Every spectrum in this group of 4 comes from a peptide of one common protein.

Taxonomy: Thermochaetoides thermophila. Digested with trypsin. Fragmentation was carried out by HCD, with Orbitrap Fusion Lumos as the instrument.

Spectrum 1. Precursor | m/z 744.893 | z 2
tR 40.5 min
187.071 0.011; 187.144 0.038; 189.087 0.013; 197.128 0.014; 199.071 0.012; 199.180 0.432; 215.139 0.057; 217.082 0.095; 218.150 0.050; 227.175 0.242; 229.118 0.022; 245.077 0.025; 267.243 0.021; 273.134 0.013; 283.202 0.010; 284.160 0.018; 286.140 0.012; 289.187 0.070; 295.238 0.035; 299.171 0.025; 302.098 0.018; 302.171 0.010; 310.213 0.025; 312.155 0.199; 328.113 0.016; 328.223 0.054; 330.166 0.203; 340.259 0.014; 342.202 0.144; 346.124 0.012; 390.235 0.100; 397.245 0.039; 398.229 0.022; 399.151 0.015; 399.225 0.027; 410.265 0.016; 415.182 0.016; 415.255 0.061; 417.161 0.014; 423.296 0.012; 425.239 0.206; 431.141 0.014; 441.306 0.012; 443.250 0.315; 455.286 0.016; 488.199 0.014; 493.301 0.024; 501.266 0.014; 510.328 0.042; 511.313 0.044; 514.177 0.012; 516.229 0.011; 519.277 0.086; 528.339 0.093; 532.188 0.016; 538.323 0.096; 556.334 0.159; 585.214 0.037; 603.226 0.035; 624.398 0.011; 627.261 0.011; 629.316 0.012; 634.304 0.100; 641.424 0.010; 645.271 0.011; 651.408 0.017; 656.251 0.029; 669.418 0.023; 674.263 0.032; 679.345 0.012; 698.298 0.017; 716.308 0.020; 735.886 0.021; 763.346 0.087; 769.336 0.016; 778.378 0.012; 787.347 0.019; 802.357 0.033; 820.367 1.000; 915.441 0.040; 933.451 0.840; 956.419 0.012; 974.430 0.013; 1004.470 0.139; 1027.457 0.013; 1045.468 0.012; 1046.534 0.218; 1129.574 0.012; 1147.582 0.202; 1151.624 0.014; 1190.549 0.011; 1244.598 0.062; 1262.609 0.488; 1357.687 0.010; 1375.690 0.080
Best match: ILDTLLGEDETAAK
Certainty: confident, 99%
Ions assigned: 187.07 internal GE; 187.14 internal TL-CO; 189.09 internal DT-CO; 197.13 internal TL-H2O; 199.07 internal DT-H2O; 199.18 a2; 215.14 internal TL; 217.08 internal DT; 218.15 y2; 227.18 b2; 229.12 internal LD; 245.08 internal ED; 289.19 y3; 302.10 internal GED; 310.21 internal TLL-H2O; 312.16 internal LDT-H2O; 328.11 internal DET-H2O; 328.22 internal TLL; 330.17 internal LDT; 342.20 b3; 346.12 internal DET; 390.24 y4; 415.18 internal LGED; 415.26 a4; 417.16 internal DETA; 425.24 b4-H2O; 431.14 internal GEDE; 443.25 b4; 501.27 y5-H2O; 519.28 y5; 528.34 a5; 538.32 b5-H2O; 556.33 b5; 634.30 y6; 641.42 a6; 651.41 b6-H2O; 669.42 b6; 679.35 y13-H2O^2; 735.89 precursor-H2O^2; 763.35 y7; 802.36 y8-H2O; 820.37 y8; 915.44 y9-H2O; 933.45 y9; 1046.53 y10; 1129.57 y11-H2O; 1147.58 y11; 1244.60 y12-H2O; 1262.61 y12; 1357.69 y13-H2O; 1375.69 y13
Probable co-eluting peptide: IANWPEMTEIER, charge 2, m/z 744.86; its peaks: 299.17 b3; 778.38 y6; 1004.47 y8; 1190.55 y9

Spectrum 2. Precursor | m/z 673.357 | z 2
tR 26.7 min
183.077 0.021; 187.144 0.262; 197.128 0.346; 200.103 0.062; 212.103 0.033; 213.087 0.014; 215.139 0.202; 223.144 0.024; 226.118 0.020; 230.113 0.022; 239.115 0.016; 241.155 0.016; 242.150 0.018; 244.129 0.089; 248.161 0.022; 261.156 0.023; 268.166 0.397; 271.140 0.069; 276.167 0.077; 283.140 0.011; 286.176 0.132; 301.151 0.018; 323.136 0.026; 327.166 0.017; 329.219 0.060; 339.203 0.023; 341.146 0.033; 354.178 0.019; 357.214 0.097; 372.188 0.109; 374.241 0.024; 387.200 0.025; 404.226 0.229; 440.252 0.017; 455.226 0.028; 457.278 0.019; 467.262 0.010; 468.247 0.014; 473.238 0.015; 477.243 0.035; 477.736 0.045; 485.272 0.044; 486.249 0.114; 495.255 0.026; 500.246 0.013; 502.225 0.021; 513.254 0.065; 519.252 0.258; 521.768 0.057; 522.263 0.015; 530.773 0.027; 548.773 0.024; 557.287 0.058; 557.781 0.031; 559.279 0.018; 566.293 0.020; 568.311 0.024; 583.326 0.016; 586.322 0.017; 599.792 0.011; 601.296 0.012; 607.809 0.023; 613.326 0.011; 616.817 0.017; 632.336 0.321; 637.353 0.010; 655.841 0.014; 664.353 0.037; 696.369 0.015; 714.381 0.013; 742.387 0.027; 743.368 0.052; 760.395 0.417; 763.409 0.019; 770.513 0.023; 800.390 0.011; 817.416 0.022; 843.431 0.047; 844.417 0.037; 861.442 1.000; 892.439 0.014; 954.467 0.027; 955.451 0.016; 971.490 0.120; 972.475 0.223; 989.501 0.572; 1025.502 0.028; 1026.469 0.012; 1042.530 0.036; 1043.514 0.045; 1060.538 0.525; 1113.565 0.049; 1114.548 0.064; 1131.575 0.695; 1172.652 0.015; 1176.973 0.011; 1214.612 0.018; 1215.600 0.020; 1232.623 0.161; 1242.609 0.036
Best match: ITAAQTQLDQTR
Certainty: confident, 99%
Ions assigned: 187.14 a2; 197.13 b2-H2O; 200.10 internal AQ; 212.10 internal QT-H2O; 215.14 b2; 226.12 internal TAA-H2O; 230.11 internal QT; 242.15 internal QL; 244.13 internal TAA; 268.17 b3-H2O; 271.14 internal AAQ; 276.17 y2; 283.14 internal AQT-H2O; 286.18 b3; 301.15 internal AQT; 329.22 a4; 339.20 b4-H2O; 357.21 b4; 372.19 y6-NH3^2; 387.20 y3-NH3; 404.23 y3; 457.28 a5; 467.26 b5-H2O; 468.25 b5-NH3; 485.27 b5; 486.25 y8-H2O^2; 495.26 y8^2; 502.23 y4-NH3; 519.25 y4; 521.77 y9-H2O^2; 522.26 y9-NH3^2; 530.77 y9^2; 557.29 y10-H2O^2; 557.78 y10-NH3^2; 566.29 y10^2; 568.31 b6-H2O; 586.32 b6; 607.81 y11-H2O^2; 616.82 y11^2; 632.34 y5; 664.35 precursor-H2O^2; 696.37 b7-H2O; 714.38 b7; 742.39 y6-H2O; 743.37 y6-NH3; 760.40 y6; 843.43 y7-H2O; 844.42 y7-NH3; 861.44 y7; 971.49 y8-H2O; 972.48 y8-NH3; 989.50 y8; 1042.53 y9-H2O; 1043.51 y9-NH3; 1060.54 y9; 1113.57 y10-H2O; 1114.55 y10-NH3; 1131.58 y10; 1214.61 y11-H2O; 1215.60 y11-NH3; 1232.62 y11

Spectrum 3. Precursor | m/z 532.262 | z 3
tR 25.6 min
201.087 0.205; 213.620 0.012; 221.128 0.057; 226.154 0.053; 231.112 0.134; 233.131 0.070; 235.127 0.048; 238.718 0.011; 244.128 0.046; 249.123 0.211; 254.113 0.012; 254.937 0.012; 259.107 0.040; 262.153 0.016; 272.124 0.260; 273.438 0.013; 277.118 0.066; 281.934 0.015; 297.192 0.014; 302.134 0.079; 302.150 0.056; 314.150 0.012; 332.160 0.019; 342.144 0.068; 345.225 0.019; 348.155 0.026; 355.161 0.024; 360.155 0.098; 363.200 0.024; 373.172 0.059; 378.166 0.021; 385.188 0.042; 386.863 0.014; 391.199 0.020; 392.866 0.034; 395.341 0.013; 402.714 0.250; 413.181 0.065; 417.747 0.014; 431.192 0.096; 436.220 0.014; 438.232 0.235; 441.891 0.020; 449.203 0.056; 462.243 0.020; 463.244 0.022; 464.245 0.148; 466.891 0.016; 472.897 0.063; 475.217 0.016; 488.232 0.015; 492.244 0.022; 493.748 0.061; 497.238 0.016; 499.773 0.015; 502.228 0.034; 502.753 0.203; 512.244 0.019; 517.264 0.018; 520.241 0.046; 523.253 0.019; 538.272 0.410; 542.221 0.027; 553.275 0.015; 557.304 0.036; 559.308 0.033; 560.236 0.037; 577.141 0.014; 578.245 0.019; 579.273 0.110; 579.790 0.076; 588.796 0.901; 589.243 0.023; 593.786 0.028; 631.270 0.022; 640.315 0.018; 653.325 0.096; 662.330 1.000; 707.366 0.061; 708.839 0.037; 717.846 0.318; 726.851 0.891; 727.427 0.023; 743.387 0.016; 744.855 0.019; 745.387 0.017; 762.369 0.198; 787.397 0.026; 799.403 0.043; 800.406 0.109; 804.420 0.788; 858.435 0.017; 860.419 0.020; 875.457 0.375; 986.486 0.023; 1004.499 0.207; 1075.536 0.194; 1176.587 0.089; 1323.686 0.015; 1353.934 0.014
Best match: AAEFTAEAPKDTTSR
Certainty: confident, 99%
Ions assigned: 201.09 internal AE; 221.13 internal FT-CO; 226.15 internal PK; 231.11 internal FT-H2O; 244.13 a3; 249.12 internal FT; 254.11 b3-H2O; 259.11 internal EF-H2O; 262.15 y2; 272.12 b3; 277.12 internal EF; 297.19 internal APK; 302.13 internal TAE; 348.16 internal AEF; 360.16 internal EFT-H2O; 363.20 y3; 373.17 internal TAEA; 378.17 internal EFT; 402.71 y7^2; 438.23 y8^2; 441.89 y12^3; 449.20 internal AEFT; 464.25 y4; 492.24 a5; 493.75 y9-H2O^2; 502.23 b5-H2O; 502.75 y9^2; 520.24 b5; 538.27 y10^2; 579.27 y5; 579.79 y11-H2O^2; 588.80 y11^2; 653.33 y12-H2O^2; 662.33 y12^2; 707.37 y6; 717.85 y13-H2O^2; 726.85 y13^2; 762.37 y14^2; 787.40 y7-NH3; 804.42 y7; 858.44 y8-NH3; 875.46 y8; 986.49 y9-H2O; 1004.50 y9; 1075.54 y10; 1176.59 y11

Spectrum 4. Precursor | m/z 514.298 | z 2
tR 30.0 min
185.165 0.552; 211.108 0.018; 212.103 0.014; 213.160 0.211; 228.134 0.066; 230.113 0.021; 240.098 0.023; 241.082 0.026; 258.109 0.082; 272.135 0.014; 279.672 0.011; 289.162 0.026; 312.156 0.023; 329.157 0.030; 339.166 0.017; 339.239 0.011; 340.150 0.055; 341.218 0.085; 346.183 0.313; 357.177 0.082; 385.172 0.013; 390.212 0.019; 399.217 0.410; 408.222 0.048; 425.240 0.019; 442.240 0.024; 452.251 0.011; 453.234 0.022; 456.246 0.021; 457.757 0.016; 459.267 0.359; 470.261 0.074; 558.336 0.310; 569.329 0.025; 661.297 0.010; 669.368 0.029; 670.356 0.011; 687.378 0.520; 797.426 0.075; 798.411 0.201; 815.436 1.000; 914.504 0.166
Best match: IVQEVLGNR
Certainty: confident, 99%
Ions assigned: 185.17 a2; 213.16 b2; 228.13 internal VQ; 230.11 internal QE-CO; 240.10 internal QE-H2O; 258.11 internal QE; 272.14 y2-NH3; 279.67 y5^2; 289.16 y2; 329.16 y3-NH3; 339.17 internal VQE-H2O; 341.22 b3; 346.18 y3; 357.18 internal VQE; 399.22 y7-H2O^2; 408.22 y7^2; 442.24 y4-NH3; 452.25 b4-H2O; 453.23 b4-NH3; 456.25 internal VQEV; 457.76 y8^2; 459.27 y4; 470.26 b4; 558.34 y5; 569.33 b5; 669.37 y6-H2O; 670.36 y6-NH3; 687.38 y6; 797.43 y7-H2O; 798.41 y7-NH3; 815.44 y7; 914.50 y8

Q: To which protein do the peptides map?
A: Endoplasmic reticulum junction formation protein lunapark (CTHT_0011300, G0S0U8, Chaetomium thermophilum).

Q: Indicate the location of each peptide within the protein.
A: ITAAQTQLDQTR (28-39), ILDTLLGEDETAAK (255-268), IVQEVLGNR (316-324), AAEFTAEAPKDTTSR (325-339).

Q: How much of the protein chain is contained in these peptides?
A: Together they cover 50 out of 371 residues (13%).